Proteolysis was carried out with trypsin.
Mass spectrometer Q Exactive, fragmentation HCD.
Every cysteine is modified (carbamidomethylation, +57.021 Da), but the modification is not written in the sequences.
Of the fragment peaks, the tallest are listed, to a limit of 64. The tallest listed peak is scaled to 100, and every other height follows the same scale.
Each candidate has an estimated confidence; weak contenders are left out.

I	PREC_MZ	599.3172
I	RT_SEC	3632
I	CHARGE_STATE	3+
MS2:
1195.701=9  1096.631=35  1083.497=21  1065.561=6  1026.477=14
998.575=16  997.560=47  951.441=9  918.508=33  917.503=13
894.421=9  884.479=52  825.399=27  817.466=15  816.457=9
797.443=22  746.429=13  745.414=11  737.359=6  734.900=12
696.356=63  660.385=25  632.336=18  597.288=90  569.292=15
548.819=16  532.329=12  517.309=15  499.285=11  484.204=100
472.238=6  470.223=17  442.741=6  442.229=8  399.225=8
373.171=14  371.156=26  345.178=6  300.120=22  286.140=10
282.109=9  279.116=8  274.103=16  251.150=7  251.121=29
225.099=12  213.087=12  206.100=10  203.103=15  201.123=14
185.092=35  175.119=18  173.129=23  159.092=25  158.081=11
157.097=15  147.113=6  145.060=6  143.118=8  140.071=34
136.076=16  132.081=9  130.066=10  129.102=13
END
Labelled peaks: y1 +R = 175.12, y4 +LML = 532.33, y5 +Q = 660.39, y6 +H = 797.44, y6^2 = 399.23, y7 +S = 884.48, y7^2 = 442.74, y8 +I = 997.56, y8^2 = 499.29, y9 +V = 1096.63, y9^2 = 548.82, y10 +V = 1195.70, y13^2 +SDA = 734.90, b2-18 = 213.09, a2 = 203.10, internal SDA = 274.10, internal PSD-18 = 282.11, internal TPS = 286.14, internal PSD = 300.12, internal PSDA = 371.16, internal SDAV = 373.17, internal PSDAV = 470.22, internal PSDAVV = 569.29
Ranked matches:
1) ETPSDAVVISHQLMLR 0.99
PTMs: none | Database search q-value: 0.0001 | Order taken from the database: E1-P3, S4-A6, L13-L15